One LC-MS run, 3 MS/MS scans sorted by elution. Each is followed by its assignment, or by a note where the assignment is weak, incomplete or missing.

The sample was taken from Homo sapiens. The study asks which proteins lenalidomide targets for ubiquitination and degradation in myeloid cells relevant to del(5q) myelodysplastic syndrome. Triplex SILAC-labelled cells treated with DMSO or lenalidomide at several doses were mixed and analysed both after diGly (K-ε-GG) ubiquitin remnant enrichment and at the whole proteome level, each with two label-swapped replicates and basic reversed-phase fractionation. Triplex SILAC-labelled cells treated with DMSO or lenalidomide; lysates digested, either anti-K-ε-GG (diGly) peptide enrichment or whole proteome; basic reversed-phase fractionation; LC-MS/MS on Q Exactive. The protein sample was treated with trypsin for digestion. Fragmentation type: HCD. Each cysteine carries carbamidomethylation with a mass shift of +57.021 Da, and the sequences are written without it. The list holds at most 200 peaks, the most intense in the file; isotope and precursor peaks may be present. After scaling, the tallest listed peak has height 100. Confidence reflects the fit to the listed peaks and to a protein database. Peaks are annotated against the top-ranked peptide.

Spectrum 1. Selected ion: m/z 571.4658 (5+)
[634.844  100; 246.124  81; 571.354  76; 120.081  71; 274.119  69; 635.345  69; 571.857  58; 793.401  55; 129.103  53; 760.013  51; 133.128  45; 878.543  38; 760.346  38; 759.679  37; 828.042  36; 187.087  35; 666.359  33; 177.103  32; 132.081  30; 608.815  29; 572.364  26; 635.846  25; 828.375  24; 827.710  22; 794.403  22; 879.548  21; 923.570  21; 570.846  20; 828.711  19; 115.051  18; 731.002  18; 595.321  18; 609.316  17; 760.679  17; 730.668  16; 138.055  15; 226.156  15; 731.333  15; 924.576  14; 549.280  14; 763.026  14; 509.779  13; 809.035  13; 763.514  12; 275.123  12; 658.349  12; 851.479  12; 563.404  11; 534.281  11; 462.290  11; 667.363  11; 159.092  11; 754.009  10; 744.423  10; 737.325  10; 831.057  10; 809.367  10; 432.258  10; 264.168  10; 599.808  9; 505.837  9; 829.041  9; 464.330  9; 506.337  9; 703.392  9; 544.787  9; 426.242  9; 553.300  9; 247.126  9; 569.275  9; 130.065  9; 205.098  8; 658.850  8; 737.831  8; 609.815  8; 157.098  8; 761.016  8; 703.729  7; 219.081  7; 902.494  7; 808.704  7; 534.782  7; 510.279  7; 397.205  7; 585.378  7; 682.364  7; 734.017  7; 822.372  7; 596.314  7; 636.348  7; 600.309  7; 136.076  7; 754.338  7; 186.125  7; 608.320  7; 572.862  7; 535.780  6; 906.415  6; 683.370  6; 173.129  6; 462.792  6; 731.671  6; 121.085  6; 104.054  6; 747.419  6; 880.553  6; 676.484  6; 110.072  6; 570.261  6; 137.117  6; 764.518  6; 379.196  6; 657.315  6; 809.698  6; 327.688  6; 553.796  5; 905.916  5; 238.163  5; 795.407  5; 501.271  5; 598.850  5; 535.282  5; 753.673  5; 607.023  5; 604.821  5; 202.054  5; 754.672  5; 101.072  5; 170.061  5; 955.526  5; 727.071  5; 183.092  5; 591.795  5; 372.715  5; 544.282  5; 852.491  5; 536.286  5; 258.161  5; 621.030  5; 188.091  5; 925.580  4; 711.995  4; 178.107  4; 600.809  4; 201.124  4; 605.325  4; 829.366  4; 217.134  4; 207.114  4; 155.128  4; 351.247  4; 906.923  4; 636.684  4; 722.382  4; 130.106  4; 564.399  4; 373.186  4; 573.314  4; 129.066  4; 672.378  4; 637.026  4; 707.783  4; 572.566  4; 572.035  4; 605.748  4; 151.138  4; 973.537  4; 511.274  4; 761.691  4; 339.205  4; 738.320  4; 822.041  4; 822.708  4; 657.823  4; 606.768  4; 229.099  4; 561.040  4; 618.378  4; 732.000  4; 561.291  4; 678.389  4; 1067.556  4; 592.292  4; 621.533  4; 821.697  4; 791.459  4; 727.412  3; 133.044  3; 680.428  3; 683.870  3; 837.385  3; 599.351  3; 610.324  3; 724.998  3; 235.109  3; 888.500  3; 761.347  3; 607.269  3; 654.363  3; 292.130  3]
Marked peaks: 432.26 -> y4, 595.32 -> y5, 666.36 -> y6, 851.48 -> y8, 426.24 -> y8(2+), 1067.56 -> y10, 534.28 -> y10(2+), 591.80 -> y11(2+), 657.32 -> y12(2+), 737.33 -> y13(2+), 837.39 -> y15(2+), 905.92 -> y16(2+), 730.67 -> y20(3+), 759.68 -> y21(3+), 808.70 -> y22(3+), 827.71 -> y23(3+), 274.12 -> b2, 373.19 -> b3, 753.67 -> b21(3+), 246.12 -> a2, 292.13 -> int GFS, 101.07 -> immonium Q, 104.05 -> immonium M, 110.07 -> immonium H, 120.08 -> immonium F, 133.04 -> immonium C(cam), 136.08 -> immonium Y, 159.09 -> immonium W, 121.09 -> immonium F iso1, 247.13 -> a2 iso1, 275.12 -> b2 iso1, 534.78 -> y10(2+) iso1, 535.28 -> y10(2+) iso2, 535.78 -> y10(2+) iso3, 592.29 -> y11(2+) iso1, 667.36 -> y6 iso1, 731.00 -> y20(3+) iso1, 731.33 -> y20(3+) iso2, 731.67 -> y20(3+) iso3, 737.83 -> y13(2+) iso1, 754.01 -> b21(3+) iso1, 754.34 -> b21(3+) iso2, 754.67 -> b21(3+) iso3, 760.01 -> y21(3+) iso1, 760.35 -> y21(3+) iso2, 760.68 -> y21(3+) iso3, 809.04 -> y22(3+) iso1, 809.37 -> y22(3+) iso2, 809.70 -> y22(3+) iso3, 828.04 -> y23(3+) iso1, 828.38 -> y23(3+) iso2, 828.71 -> y23(3+) iso3, 906.42 -> y16(2+) iso1, 906.92 -> y16(2+) iso2
Suggested sequence: SWVGFSGGQHHTVCMDSEGKAYSLGR - 99%
Bonds covered: 15 of 25
Measured neutral mass: 2852.293 Da

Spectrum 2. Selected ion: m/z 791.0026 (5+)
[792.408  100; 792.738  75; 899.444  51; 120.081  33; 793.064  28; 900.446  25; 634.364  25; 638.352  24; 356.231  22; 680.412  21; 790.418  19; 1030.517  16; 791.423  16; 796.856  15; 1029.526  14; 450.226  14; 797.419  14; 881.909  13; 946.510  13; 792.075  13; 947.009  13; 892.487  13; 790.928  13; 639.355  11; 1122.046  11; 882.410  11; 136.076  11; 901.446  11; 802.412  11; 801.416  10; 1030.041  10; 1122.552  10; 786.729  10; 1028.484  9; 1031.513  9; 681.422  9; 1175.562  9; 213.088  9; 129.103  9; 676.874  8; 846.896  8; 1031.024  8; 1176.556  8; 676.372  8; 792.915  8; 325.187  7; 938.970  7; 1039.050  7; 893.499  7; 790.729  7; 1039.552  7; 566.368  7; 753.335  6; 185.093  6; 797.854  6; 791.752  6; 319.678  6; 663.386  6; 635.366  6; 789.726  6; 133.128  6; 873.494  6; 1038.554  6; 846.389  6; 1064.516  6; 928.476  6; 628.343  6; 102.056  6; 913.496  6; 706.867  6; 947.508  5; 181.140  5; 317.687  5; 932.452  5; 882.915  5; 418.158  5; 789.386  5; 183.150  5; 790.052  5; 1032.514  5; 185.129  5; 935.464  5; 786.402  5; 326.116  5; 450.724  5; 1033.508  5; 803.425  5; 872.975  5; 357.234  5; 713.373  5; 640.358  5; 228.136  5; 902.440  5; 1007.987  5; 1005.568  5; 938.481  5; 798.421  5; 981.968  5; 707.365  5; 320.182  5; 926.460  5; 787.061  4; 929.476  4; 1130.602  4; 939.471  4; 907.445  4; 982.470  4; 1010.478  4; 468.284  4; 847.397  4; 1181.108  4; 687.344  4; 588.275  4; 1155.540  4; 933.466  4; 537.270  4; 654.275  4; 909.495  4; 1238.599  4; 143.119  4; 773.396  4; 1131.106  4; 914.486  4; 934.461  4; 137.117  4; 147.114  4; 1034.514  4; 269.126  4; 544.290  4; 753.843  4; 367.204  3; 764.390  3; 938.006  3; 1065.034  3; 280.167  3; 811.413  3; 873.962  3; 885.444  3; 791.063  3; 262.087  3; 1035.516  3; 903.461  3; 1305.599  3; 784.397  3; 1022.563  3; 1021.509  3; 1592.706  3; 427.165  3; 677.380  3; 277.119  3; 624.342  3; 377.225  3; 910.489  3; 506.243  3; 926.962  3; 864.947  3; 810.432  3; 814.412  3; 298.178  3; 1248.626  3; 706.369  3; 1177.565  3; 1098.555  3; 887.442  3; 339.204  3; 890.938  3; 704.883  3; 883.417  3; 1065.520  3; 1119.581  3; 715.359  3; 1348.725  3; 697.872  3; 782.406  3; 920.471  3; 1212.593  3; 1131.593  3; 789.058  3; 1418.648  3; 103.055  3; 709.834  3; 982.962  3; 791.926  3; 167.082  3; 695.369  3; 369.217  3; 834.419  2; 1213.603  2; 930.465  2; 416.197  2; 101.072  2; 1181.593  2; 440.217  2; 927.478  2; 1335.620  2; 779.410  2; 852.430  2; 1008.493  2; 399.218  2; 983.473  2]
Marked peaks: 147.11 -> y1, 377.23 -> y3, 715.36 -> y6, 899.44 -> y8, 450.23 -> y8(2+), 1028.48 -> y9, 1175.56 -> y10, 588.28 -> y10(2+), 1418.65 -> y12, 709.83 -> y12(2+), 753.34 -> y13(2+), 1592.71 -> y14, 796.86 -> y14(2+), 846.39 -> y15(2+), 881.91 -> y16(2+), 981.97 -> y18(2+), 356.23 -> b3, 566.37 -> b5, 680.41 -> b6, 892.49 -> b8, 1005.57 -> b9, 624.34 -> b11(2+), 1348.73 -> b12, 872.98 -> b16(2+), 946.51 -> b17(2+), 1038.55 -> b19(2+), 1130.60 -> b21(2+), 129.10 -> y1-H2O, 1010.48 -> y9-H2O, 339.20 -> b3-NH3, 663.39 -> b6-NH3, 938.01 -> b17-NH3(2+), 1030.04 -> b19-NH3(2+), 167.08 -> int PS-H2O, 185.09 -> int PS, 185.13 -> int LA, 213.09 -> int PD, 228.14 -> int QV, 269.13 -> int PGN, 277.12 -> int EF, 280.17 -> int PSL-H2O, 298.18 -> int PSL, 325.19 -> int QVP, 369.22 -> int PSLA, 416.20 -> int PGNF, 418.16 -> int SSNE, 440.22 -> int LNPD, 468.28 -> int PSLAV, 537.27 -> int PLNPD, 101.07 -> immonium Q, 102.06 -> immonium E, 120.08 -> immonium F, 357.23 -> b3 iso1, 450.72 -> y8(2+) iso1, 753.84 -> y13(2+) iso1, 846.90 -> y15(2+) iso1, 847.40 -> y15(2+) iso2, 882.41 -> y16(2+) iso1, 882.92 -> y16(2+) iso2, 883.42 -> y16(2+) iso3, 900.45 -> y8 iso1, 901.45 -> y8 iso2, 947.01 -> b17(2+) iso1, 947.51 -> b17(2+) iso2, 982.47 -> y18(2+) iso1, 1039.05 -> b19(2+) iso1, 1039.55 -> b19(2+) iso2, 1131.11 -> b21(2+) iso1, 1176.56 -> y10 iso1, 1177.57 -> y10 iso2
Suggested sequence: KQVPLNPDLNQTKPGNFPSLAVSSNEFEPSNSHMVK - 99%
Bonds covered: 22 of 35
Measured neutral mass: 3949.977 Da

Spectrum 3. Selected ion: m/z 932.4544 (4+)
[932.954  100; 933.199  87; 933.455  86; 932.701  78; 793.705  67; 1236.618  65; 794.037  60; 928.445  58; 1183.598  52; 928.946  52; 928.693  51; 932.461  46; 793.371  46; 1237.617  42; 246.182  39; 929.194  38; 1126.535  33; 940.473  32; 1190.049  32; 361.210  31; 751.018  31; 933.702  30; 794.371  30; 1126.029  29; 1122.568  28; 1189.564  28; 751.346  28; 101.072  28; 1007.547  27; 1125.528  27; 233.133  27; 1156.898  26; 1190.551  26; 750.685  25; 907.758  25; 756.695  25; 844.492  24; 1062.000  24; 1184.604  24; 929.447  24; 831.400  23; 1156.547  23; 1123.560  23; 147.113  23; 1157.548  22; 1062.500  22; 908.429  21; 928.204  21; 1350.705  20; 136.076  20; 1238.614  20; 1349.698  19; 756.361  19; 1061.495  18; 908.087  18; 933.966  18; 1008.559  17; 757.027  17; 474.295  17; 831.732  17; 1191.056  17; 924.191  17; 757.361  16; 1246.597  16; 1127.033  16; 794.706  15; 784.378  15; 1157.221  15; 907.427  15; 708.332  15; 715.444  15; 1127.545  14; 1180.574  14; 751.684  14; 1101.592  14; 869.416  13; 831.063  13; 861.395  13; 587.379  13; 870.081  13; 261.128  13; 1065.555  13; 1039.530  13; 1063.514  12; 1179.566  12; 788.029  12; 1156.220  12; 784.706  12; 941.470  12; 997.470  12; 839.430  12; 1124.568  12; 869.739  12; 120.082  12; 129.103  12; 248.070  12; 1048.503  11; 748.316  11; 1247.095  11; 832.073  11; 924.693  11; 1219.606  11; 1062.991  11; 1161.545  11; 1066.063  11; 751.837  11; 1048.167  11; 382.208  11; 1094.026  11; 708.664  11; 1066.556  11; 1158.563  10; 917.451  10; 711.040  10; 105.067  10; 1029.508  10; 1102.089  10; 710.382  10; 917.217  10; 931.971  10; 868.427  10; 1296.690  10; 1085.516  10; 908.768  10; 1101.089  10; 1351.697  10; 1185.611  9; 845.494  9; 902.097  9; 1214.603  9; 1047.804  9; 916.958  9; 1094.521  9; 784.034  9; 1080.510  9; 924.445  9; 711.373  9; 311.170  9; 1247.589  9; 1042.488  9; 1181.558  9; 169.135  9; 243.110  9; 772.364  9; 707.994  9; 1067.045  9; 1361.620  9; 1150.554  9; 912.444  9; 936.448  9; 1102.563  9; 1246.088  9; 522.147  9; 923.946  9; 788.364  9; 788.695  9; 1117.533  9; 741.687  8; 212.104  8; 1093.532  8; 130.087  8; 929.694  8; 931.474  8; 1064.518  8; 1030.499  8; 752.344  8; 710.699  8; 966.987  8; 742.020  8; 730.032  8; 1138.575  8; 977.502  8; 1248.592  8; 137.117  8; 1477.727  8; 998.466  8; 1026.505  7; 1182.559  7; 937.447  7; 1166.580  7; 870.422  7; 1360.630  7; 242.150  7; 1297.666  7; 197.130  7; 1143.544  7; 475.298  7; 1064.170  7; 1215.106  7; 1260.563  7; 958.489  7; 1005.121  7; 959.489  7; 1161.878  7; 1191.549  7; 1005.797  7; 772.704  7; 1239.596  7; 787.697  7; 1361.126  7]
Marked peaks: 147.11 -> y1, 246.18 -> y2, 361.21 -> y3, 474.30 -> y4, 587.38 -> y5, 715.44 -> y6, 844.49 -> y7, 1007.55 -> y8, 1122.57 -> y9, 1236.62 -> y10, 1349.70 -> y11, 1156.22 -> y28(3+), 261.13 -> b2, 997.47 -> b16(2+), 1061.50 -> b17(2+), 707.99 -> b17(3+), 1125.53 -> b18(2+), 750.69 -> b18(3+), 1189.56 -> b19(2+), 793.37 -> b19(3+), 1246.09 -> b20(2+), 831.06 -> b20(3+), 1360.63 -> b22(2+), 907.43 -> b22(3+), 129.10 -> y1-H2O, 130.09 -> y1-NH3, 1219.61 -> y10-NH3, 923.95 -> y15-H2O(2+), 1180.57 -> y19-NH3(2+), 197.13 -> b2-CH4SO, 233.13 -> a2, 928.20 -> precursor-NH3(4+), 242.15 -> int QL, 101.07 -> immonium Q, 136.08 -> immonium Y, 475.30 -> y4 iso1, 708.33 -> b17(3+) iso1, 708.66 -> b17(3+) iso2, 751.02 -> b18(3+) iso1, 793.71 -> b19(3+) iso1, 794.04 -> b19(3+) iso2, 794.37 -> b19(3+) iso3, 831.40 -> b20(3+) iso1, 831.73 -> b20(3+) iso2, 832.07 -> b20(3+) iso3, 845.49 -> y7 iso1, 907.76 -> b22(3+) iso1, 908.09 -> b22(3+) iso2, 908.43 -> b22(3+) iso3, 924.45 -> y15-H2O(2+) iso1, 1008.56 -> y8 iso1, 1062.00 -> b17(2+) iso1, 1062.50 -> b17(2+) iso2, 1126.03 -> b18(2+) iso1, 1126.54 -> b18(2+) iso2, 1127.03 -> b18(2+) iso3, 1156.55 -> y28(3+) iso1, 1237.62 -> y10 iso1, 1238.61 -> y10 iso2, 1246.60 -> b20(2+) iso1, 1247.10 -> b20(2+) iso2, 1247.59 -> b20(2+) iso3, 1350.71 -> y11 iso1, 1351.70 -> y11 iso2, 1361.13 -> b22(2+) iso1, 1361.62 -> b22(2+) iso2
Suggested sequence: M[+15.9949]LTDKEREMAEIRDQMQQQLNDYEQLLDVK - 50% or MLTDKEREMAEIRDQM[+15.9949]QQQLNDYEQLLDVK - 40%
Measured neutral mass: 3725.788 Da